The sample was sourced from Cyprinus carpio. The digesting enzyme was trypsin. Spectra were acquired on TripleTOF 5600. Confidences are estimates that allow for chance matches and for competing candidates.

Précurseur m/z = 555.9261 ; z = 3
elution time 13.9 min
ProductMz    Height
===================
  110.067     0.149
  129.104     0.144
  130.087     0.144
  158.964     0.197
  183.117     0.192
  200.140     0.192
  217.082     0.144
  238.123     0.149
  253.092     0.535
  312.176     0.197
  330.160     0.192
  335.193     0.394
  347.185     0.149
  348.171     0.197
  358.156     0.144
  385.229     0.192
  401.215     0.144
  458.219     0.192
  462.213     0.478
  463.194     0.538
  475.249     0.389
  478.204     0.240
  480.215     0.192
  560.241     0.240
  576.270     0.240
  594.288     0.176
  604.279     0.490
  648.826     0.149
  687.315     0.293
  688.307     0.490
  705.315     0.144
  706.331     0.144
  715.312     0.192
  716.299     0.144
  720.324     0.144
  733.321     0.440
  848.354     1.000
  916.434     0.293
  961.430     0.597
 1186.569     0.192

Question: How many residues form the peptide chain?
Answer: 13 residues long.

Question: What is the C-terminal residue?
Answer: Arginine, R.

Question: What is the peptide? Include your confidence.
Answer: QVHDPQLDEEYHR
Confidence: firm, 99%

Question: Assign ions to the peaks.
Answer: y2 (312.176); y3++ (238.123); y4 (604.279); y5 (733.321); y6 (848.354); y7 (961.430); b4 (480.215); b6 (705.315); y3-NH3 (458.219); y5-H2O (715.312); y5-NH3 (716.299); y5-H2O++ (358.156); b3-H2O (347.185); b4-H2O (462.213); b4-NH3 (463.194); b5-NH3 (560.241); b6-H2O (687.315); b6-NH3 (688.307); a2 (200.140); int HD (253.092); int HDPQ (478.204)

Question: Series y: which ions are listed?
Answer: y2, y3, y4, y5, y6 and y7.